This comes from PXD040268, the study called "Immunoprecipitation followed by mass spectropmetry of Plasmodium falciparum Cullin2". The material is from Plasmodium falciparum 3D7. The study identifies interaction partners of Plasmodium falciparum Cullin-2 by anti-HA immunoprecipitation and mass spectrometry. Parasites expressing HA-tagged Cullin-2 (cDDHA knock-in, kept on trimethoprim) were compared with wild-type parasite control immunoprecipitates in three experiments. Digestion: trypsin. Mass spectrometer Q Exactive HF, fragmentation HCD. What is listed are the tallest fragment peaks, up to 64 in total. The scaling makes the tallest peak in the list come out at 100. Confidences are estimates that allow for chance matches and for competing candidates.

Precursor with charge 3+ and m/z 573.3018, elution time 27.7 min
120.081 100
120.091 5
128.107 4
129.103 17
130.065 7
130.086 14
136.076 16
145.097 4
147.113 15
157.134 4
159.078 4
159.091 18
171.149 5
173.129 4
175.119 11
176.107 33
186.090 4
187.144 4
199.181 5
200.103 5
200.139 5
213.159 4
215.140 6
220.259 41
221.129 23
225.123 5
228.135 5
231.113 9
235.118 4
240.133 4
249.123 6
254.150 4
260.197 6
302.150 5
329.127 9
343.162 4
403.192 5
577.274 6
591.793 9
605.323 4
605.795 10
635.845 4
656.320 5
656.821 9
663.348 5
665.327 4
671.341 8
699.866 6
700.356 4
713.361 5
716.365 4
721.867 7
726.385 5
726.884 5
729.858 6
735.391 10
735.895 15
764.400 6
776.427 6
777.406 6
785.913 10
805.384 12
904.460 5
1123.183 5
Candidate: FTAQVIILNHPGEIK, carrying a calcium ion in place of two protons (+37.947 Da) at an undetermined site [40%]
Matched peaks:
immonium F	120.081
a2	221.129
y1-H2O	129.103
y13^2 M+1	735.895
y1	147.113
y1-NH3	130.086
y14^2	785.913
y13^2	735.391
b2-H2O	231.113
y2	260.197
b2	249.123
b13^2	729.858
y12^2	699.866
y13-NH3^2	726.884
b3-H2O	302.150
y13-H2O^2	726.385
y11^2	635.845